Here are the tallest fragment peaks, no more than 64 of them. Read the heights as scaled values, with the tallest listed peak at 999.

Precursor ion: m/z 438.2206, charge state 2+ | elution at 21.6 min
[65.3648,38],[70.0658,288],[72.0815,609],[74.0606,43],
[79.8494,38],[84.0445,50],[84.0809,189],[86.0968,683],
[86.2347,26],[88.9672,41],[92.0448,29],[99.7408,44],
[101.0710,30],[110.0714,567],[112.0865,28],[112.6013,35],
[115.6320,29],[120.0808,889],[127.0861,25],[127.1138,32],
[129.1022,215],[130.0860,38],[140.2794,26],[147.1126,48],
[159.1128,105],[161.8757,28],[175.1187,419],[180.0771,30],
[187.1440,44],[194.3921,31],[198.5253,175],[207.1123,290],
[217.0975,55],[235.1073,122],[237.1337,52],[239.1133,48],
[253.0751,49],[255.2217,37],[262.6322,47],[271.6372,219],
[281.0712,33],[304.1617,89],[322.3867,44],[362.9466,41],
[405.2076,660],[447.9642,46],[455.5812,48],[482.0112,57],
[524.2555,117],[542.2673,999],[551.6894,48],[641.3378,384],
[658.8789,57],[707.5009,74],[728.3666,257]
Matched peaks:
542.2673	y(4)
120.0808	F immonium
405.2076	y(3)
72.0815	V immonium
110.0714	H immonium
175.1187	y(1)
641.3378	y(5)
207.1123	a(2)
728.3666	y(6)
271.6372	y(4)^2+
235.1073	b(2)
524.2555	y(4)-18
304.1617	y(2)
217.0975	b(2)-18
237.1337	int(VH)
84.0445	E-18 immonium
239.1133	int(HT)
262.6322	y(4)-18^2+
74.0606	T immonium
112.0865	R-17 immonium
Suggested sequence: FSVHTER
Estimated confidence: very high, 99%
Competing matches: -
Modifications: none; Formula: C38H58N12O12; Theoretical neutral mass: 874.4297 Da; Bond coverage: 6 of 6; Measured neutral mass: 874.427 Da; Order not shown by the fragments: none

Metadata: Organism of origin: Schistosoma mansoni. Conditions of this sample: material: esophageal fragment of adult worm; time: adult, 45 days after mouse infection. Cleavage enzyme: trypsin. Instrument: Q Exactive HF.